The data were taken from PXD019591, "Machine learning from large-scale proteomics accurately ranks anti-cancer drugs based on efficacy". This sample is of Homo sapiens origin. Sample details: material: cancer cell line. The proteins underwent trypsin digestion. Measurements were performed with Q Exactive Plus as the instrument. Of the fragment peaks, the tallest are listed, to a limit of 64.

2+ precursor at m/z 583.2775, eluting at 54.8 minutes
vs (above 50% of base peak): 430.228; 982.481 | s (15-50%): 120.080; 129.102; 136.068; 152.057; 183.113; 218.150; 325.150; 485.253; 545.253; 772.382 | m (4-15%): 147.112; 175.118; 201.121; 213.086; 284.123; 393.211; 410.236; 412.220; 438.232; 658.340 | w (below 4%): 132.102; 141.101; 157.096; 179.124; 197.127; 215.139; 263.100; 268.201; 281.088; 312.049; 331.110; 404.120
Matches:
#1 LS[Phospho]LNIDPDAK	99%
Modifications: phosphorylation on S2; Monoisotopic mass: 1164.5428 Da; Precursor error: -2.0 ppm; Intensity explained: 52%; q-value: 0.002; Organism: Homo sapiens; Residues the ladder does not order: L1-S2, P7-D8
Fragment annotation: 147.112 y1, 218.150 y2, 430.228 y4, 545.253 y5, 658.340 y6, 772.382 y7, 281.088 b2, 129.102 y1-H2O, 201.121 y2-NH3, 412.220 y4-H2O, 183.113 b2-H3PO4, 410.236 b4-H3PO4, 213.086 internal-DP, 284.123 internal-PDA